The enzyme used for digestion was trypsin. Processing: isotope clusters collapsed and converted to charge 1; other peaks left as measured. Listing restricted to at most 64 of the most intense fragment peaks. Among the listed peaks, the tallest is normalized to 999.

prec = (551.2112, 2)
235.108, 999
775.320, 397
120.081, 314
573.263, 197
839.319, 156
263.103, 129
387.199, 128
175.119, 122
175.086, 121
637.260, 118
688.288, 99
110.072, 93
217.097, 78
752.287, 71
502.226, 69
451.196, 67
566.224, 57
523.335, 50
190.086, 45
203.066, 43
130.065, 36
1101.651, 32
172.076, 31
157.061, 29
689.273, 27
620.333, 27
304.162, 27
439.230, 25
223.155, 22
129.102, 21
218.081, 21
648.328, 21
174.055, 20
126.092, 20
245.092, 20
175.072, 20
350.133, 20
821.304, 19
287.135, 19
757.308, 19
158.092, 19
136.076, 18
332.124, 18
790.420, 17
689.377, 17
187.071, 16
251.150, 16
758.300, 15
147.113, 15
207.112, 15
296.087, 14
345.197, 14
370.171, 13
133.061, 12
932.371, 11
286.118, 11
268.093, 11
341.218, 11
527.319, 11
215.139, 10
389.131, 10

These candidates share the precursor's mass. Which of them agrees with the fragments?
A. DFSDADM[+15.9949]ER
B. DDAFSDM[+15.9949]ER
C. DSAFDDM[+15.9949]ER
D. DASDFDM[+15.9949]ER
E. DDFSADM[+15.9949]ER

Option: A; peptide: DFSDADM[+15.9949]ER. b and y ions matched in the spectrum: 9 for A, 4 for B, 5 for C, 6 for D and 5 for E.

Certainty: confident
Peak assignments:
120.081	Imm-F
158.092	y1-NH3
175.072	internal SD-CO
175.119	y1
187.071	internal DA
203.066	internal SD
235.108	a2
245.092	b2-H2O
263.103	b2
287.135	y2-NH3
304.162	y2
332.124	b3-H2O
350.133	b3
387.199	y3-CH4SO
389.131	internal SDAD
451.196	y3
502.226	y4-CH4SO
566.224	y4
573.263	y5-CH4SO
637.260	y5
688.288	y6-CH4SO
752.287	y6
775.320	y7-CH4SO
821.304	y7-H2O
839.319	y7